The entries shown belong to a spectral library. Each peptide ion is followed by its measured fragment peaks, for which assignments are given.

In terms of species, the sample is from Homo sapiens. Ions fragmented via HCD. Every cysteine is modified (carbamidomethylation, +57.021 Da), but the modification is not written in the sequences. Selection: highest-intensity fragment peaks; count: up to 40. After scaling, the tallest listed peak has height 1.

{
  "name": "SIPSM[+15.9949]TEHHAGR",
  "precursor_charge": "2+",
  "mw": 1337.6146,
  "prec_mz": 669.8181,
  "peakList": [[1138.511,0.155,"y10+"],[1096.815,0.029],[1095.474,0.047],[1074.517,0.096,"y10-CH4SO+"],[807.392,0.052,"y7+"],[783.401,0.045],[731.778,0.029],[706.340,0.041,"y6+"],[701.362,0.029],[658.019,0.056],[652.351,0.038],[598.974,0.031],[577.297,0.121,"y5+"],[569.758,1.000,"y10++"],[560.752,0.150,"y10-H2O++"],[537.762,0.432,"y10-CH4SO++"],[528.754,0.050],[526.233,0.031],[521.230,0.031,"y9++"],[512.225,0.030,"y9-H2O++"],[507.973,0.028],[496.988,0.050],[478.853,0.027],[446.222,0.027],[440.236,0.092,"y4+"],[362.026,0.027],[361.028,0.196],[359.030,0.185],[357.071,0.034],[355.071,0.034],[303.179,0.026,"y3+"],[294.957,0.027],[244.166,0.055],[226.156,0.056],[201.125,0.034,"b2+"],[175.120,0.036,"y1+"],[173.129,0.205,"a2+"],[167.056,0.032],[129.103,0.102],[120.081,0.029]]
}
Match confidence: 99%

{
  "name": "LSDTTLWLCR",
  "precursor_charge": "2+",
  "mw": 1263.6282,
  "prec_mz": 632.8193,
  "peakList": [[1151.549,0.616,"y9+"],[1064.515,0.771,"y8+"],[949.489,0.563,"y7+"],[848.442,0.742,"y6+"],[747.395,1.000,"y5+"],[623.837,0.431],[623.345,0.199],[611.341,0.239],[602.333,0.335],[554.298,0.324],[500.233,0.192,"b5-H2O+"],[448.231,0.556,"y3+"],[431.207,0.167,"y3-NH3+"],[387.149,0.152],[369.138,0.158],[335.148,0.393,"y2+"],[318.122,0.232,"y2-NH3+"],[316.149,0.166,"b3+"],[304.113,0.147,"int. SDT"],[298.175,0.153],[298.139,0.275,"b3-H2O+"],[286.102,0.145,"int. SDT-H2O"],[272.172,0.250],[217.081,0.212,"int. DT"],[203.065,0.162,"int. SD"],[201.123,0.554,"b2+"],[199.107,0.150],[186.123,0.148],[185.091,0.246],[183.148,0.178],[183.113,0.147,"b2-H2O+"],[175.118,0.571,"y1+"],[173.128,0.686,"a2+"],[159.091,0.219,"imm(W)"],[147.112,0.279],[136.075,0.514],[130.086,0.187],[129.102,0.292],[120.080,0.603],[110.071,0.374]]
}
Match confidence: 99%